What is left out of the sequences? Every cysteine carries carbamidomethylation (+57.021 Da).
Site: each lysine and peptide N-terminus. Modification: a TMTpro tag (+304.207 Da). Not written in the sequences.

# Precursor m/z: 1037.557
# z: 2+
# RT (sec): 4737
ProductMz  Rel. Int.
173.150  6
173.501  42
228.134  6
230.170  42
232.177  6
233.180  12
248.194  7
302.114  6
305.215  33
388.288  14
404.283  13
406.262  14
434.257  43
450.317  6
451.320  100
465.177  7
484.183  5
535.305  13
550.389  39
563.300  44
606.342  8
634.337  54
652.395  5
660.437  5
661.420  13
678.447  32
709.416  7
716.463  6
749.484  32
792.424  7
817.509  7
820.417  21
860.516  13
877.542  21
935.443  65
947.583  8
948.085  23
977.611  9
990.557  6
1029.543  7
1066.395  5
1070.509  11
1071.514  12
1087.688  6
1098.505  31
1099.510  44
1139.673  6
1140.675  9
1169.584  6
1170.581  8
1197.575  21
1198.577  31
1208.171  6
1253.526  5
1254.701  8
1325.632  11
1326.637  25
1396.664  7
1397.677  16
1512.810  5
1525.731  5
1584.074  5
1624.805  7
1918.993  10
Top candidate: EEAWDYVQAQVK (very high)
Elemental formula: C82[13C]14H146N18[15N]4O28
Explained intensity: 63%
Backbone bonds with an ion: 11 of 11
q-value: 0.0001
Protein: CD82 antigen (Cd82, O70352)
Observed mass: 2073.099 Da
Residues the ladder does not order: none
Ion assignments:
  228.134 internal-VQ
  302.114 internal-WD
  305.215 cleaved tag
  406.262 a1
  434.257 b1
  451.320 y1
  465.177 internal-WDY
  535.305 a2
  550.389 y2
  563.300 b2
  606.342 a3
  634.337 b3
  660.437 y3-H2O
  661.420 y3-NH3
  678.447 y3
  749.484 y4
  792.424 a4
  820.417 b4
  860.516 y5-NH3
  877.542 y5
  935.443 b5
  1070.509 a6
  1071.514 a6 13C
  1098.505 b6
  1139.673 y7
  1169.584 a7
  1170.581 a7 13C
  1197.575 b7
  1254.701 y8
  1325.632 b8
  1396.664 b9

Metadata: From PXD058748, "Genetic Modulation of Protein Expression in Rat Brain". Sample source (organism): Rattus norvegicus. The sample: material: whole brain. For digestion, trypsin was used. Instrument and fragmentation method: Orbitrap Fusion, HCD.